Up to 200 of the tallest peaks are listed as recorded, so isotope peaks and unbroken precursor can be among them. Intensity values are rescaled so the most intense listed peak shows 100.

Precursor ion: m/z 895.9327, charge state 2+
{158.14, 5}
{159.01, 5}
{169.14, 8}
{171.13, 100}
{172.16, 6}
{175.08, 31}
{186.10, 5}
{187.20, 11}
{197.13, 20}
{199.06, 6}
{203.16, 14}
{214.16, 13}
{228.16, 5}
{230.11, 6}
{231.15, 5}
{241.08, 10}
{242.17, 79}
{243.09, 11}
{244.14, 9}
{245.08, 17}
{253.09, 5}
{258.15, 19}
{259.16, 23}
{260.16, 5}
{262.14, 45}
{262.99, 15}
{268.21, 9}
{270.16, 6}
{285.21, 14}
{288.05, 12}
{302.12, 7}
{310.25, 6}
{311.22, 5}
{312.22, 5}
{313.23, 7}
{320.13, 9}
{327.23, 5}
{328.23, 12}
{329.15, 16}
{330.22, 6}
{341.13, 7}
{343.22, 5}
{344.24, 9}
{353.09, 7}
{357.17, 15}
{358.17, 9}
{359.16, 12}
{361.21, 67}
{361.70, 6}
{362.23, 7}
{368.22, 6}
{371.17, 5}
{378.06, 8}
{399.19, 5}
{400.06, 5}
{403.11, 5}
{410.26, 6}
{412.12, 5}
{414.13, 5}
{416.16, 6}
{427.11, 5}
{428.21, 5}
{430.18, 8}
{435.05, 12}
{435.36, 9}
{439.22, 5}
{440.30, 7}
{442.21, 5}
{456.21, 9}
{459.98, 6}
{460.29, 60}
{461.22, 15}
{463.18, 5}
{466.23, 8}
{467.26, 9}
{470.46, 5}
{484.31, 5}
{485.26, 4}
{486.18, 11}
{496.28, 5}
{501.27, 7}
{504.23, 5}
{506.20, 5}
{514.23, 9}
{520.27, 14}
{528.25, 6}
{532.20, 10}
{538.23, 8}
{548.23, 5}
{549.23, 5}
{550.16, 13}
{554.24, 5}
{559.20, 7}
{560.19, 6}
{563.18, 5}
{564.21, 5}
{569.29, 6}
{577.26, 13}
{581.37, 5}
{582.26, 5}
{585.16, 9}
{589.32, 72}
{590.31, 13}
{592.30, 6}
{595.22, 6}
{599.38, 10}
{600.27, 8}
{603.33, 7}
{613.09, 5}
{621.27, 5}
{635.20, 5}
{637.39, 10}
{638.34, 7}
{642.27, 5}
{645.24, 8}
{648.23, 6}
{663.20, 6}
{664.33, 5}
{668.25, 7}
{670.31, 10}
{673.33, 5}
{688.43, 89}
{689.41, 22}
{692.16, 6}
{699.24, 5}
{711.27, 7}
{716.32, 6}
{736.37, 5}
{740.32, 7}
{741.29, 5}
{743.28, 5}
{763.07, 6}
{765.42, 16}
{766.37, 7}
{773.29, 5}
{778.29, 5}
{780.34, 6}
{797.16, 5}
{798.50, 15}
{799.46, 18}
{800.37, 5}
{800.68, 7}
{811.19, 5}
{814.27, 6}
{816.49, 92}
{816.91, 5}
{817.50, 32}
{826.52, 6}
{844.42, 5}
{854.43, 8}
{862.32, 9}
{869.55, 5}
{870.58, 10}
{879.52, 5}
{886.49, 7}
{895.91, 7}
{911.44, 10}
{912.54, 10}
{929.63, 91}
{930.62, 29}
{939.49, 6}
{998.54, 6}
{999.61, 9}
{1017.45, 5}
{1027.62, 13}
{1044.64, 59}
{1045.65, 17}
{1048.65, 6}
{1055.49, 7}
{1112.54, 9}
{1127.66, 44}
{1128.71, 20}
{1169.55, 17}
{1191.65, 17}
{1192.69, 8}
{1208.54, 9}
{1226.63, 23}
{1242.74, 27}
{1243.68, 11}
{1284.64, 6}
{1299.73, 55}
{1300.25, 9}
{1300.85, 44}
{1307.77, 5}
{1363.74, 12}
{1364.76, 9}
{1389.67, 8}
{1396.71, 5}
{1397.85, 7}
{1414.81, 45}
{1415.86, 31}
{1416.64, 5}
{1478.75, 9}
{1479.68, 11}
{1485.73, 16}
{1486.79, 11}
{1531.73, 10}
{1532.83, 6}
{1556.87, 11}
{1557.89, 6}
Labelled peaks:
158.14	y1-NH3
171.13	b2
175.08	y1
214.16	a3
242.17	b3
262.14	y2
285.21	a4
313.23	b4
343.22	y3-H2O
344.24	y3-NH3
361.21	y3
410.26	b5-H2O
428.21	b5
460.29	y4
461.22	y4 M+1
467.26	b6-H2O
485.26	b6
589.32	y5
590.31	y5 M+1
688.43	y6
689.41	y6 M+1
798.50	y7-H2O
799.46	y7-NH3
800.37	y7-NH3 M+1
816.49	y7
844.42	b9-H2O
862.32	b9
912.54	y8-NH3
929.63	y8
930.62	y8 M+1
1044.64	y9
1045.65	y9 M+1
1191.65	y10
1192.69	y10 M+1
1363.74	y12
1364.76	y12 M+1
1478.75	y13
1531.73	y14-H2O
1532.83	y14-H2O M+1
Leading candidate: VAAADGDM(ox)DLQVEVVSR [99%]
Mods: oxidation on M8
Error: -0.4 ppm
Matched intensity: 42%
Source protein: Uncharacterized protein (CHLRE_07g350950v5, A0A2K3DLC4)
Protein's organism: Chlamydomonas reinhardtii
Observed mass: 1789.851 Da

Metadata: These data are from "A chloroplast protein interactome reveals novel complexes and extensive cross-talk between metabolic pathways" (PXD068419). This sample is of Chlamydomonas reinhardtii origin. Sample conditions: material: cells; genotype: expressing Venus-3xFLAG-tagged chloroplast protein; treatment: anti-FLAG affinity purification; medium: TP medium, air bubbling, 150 umol photons m-2 s-1 light; extract: FLAG pull-down eluate, in-gel tryptic digest. Enzyme used for proteolysis: trypsin. Which instrument? Orbitrap Fusion Lumos. Low-resolution MS/MS; allow 0.5 m/z on fragment masses.